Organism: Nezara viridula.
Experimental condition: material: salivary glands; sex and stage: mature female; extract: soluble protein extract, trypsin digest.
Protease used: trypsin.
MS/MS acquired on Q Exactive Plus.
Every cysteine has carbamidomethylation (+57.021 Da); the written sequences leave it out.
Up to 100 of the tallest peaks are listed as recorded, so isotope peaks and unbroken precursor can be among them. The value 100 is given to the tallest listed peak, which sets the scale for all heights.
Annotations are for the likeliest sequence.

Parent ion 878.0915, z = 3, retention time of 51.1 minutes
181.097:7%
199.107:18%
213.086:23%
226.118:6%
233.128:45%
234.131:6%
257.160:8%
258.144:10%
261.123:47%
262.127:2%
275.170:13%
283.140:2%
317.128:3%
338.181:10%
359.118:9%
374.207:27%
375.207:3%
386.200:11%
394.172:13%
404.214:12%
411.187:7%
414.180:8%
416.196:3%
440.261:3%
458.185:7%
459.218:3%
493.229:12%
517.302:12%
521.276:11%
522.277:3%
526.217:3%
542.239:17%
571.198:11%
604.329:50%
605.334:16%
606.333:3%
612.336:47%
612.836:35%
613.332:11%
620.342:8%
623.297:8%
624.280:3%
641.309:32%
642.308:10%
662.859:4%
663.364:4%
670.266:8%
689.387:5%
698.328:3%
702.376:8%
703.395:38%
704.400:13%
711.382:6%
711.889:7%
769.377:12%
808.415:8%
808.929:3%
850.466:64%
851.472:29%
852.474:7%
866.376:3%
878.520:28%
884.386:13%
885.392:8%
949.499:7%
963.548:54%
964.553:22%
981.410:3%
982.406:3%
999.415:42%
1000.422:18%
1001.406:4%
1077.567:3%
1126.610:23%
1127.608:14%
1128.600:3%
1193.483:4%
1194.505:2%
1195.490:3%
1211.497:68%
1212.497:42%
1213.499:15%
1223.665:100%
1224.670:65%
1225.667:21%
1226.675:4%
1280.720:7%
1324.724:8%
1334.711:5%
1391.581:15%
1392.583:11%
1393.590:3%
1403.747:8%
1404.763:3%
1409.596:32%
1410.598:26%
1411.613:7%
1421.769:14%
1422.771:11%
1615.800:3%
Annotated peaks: 181.10 = int. PT-H2O, 199.11 = int. PT, 213.09 = int. DP, 226.12 = b3, 233.13 = int. PY-CO, 234.13 = int. PY-CO 13C, 257.16 = y2-H2O, 258.14 = y2-NH3, 261.12 = int. PY, 262.13 = int. PY 13C, 275.17 = y2, 283.14 = b4, 317.13 = int. GMQ, 359.12 = int. GADD, 374.21 = int. PYL, 375.21 = int. PYL 13C, 386.20 = y3-H2O, 404.21 = y3, 411.19 = int. PDPT, 414.18 = b5, 416.20 = int. GMQV, 517.30 = y4, 521.28 = int. PYLF, 522.28 = int. PYLF 13C, 542.24 = b6, 604.33 = y5, 605.33 = y5 13C, 606.33 = y5 13C2, 612.34 = y10 2+, 612.84 = y10 2+ 13C, 613.33 = y10 2+ 13C2, 620.34 = int. PYLFV, 623.30 = b7-H2O, 624.28 = b7-NH3, 641.31 = b7, 642.31 = b7 13C, 662.86 = y11 2+, 663.36 = y11 2+ 13C, 698.33 = b8, 702.38 = y12-H2O 2+, 703.40 = y6, 704.40 = y6 13C, 711.38 = y12 2+, 711.89 = y12 2+ 13C, 808.42 = y14-H2O 2+, 850.47 = y7, 851.47 = y7 13C, 852.47 = y7 13C2, 866.38 = b10-H2O, 884.39 = b10, 885.39 = b10 13C, 963.55 = y8, 964.55 = y8 13C, 981.41 = b11-H2O, 982.41 = b11-H2O 13C, 999.42 = b11, 1000.42 = b11 13C, 1126.61 = y9, 1127.61 = y9 13C, 1193.48 = b13-H2O, 1211.50 = b13, 1212.50 = b13 13C, 1213.50 = b13 13C2, 1223.67 = y10, 1224.67 = y10 13C, 1225.67 = y10 13C2, 1226.68 = y10 13C3, 1324.72 = y11, 1391.58 = b15-H2O, 1392.58 = b15-H2O 13C, 1393.59 = b15-H2O 13C2, 1403.75 = y12-H2O, 1409.60 = b15, 1410.60 = b15 13C, 1411.61 = b15 13C2, 1421.77 = y12, 1422.77 = y12 13C
Potential peptides:
- GPAGMQVGADDPDPTPYLFVSLEQK [99%]
Modifications: none
Molecular formula: C117H178N28O39S
Monoisotopic mass: 2631.2527 Da
Precursor error: +0.0 ppm
Backbone bonds with an ion: 19 of 24
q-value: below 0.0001
Source protein: Myosin heavy chain (NEZAVI_LOCUS9245, A0A9P0HDG2)
Location: 5-29
Observed mass: 2631.253 Da
Residues the ladder does not order: G1-A3, A9-D10, P12-D13, Q24-K25